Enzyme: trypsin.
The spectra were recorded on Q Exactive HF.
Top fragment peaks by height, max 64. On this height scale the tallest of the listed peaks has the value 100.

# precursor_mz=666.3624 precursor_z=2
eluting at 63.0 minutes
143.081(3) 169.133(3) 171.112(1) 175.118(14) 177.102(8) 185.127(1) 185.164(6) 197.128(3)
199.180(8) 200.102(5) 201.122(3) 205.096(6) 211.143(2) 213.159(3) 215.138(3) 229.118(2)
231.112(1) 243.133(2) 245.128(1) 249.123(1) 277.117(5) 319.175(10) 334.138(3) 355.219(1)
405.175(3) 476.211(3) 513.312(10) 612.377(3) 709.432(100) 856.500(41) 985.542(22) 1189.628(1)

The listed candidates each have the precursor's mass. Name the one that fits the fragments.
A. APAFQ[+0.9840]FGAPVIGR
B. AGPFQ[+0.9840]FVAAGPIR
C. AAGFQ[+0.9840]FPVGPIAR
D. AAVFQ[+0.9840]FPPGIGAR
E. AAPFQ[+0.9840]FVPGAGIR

C = AAGFQ[+0.9840]FPVGPIAR. Counting the matched b and y ions gives 2 for A, 2 for B, 11 for C, 3 for D and 3 for E.

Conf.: high
Fragment annotation: 143.08 = b2 | 169.13 = internal-PV-28 | 175.12 = y1 | 177.10 = internal-GF-28 | 185.13 = internal-IA | 197.13 = internal-PV | 200.10 = b3 | 205.10 = internal-GF | 211.14 = internal-PI | 245.13 = internal-FP | 249.12 = internal-FQ[+0.9840]-28 | 277.12 = internal-FQ[+0.9840] | 334.14 = internal-GFQ[+0.9840] | 355.22 = y7^2 | 405.18 = internal-AGFQ[+0.9840] | 476.21 = b5 | 513.31 = y5 | 612.38 = y6 | 709.43 = y7 | 856.50 = y8 | 985.54 = y9 | 1189.63 = y11